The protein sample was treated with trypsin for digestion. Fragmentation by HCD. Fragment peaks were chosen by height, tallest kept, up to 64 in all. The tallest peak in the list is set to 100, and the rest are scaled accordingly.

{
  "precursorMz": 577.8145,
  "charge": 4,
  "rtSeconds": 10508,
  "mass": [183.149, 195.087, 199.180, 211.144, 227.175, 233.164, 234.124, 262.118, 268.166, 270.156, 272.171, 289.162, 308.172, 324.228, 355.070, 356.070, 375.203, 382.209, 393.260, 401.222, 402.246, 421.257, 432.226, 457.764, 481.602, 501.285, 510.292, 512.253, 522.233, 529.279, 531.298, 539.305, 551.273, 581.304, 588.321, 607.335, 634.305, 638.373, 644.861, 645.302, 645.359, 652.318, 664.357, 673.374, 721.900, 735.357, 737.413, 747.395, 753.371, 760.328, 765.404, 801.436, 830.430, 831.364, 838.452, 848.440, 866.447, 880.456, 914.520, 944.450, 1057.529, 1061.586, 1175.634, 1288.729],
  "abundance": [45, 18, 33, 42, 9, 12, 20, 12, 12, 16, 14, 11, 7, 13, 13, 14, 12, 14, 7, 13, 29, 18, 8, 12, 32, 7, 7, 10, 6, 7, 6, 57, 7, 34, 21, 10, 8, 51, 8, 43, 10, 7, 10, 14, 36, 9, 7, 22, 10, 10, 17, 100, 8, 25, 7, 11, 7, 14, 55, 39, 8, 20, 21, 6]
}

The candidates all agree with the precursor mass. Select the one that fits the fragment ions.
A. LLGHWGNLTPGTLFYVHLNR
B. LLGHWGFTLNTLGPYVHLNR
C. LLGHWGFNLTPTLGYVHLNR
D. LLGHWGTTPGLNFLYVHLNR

(D)
Counting the matched b and y ions gives 13 for A, 11 for B, 11 for C and 23 for D.

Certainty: 99%
Peak annotations:
int(GH) 195.087
a2 199.180
b2 227.175
int(NF-CO) 234.124
int(NF) 262.118
int(PGL) 268.166
y4²⁺ 270.156
y2 289.162
int(LGH) 308.172
int(LNF) 375.203
int(PGLN) 382.209
a4 393.260
y6²⁺ 401.222
y3 402.246
b4 421.257
int(GLNF) 432.226
y7²⁺ 457.764
y12³⁺ 481.602
int(PGLNF) 529.279
y8²⁺ 531.298
y4 539.305
y9²⁺ 588.321
b5 607.335
y5 638.373
y10²⁺ 644.861
y10²⁺ M+1 645.359
b6 664.357
y11²⁺ 673.374
y12²⁺ 721.900
a7 737.413
b7-H2O 747.395
b7 765.404
y6 801.436
a8 838.452
b8-H2O 848.440
b8 866.447
y7 914.520
y8 1061.586
y9 1175.634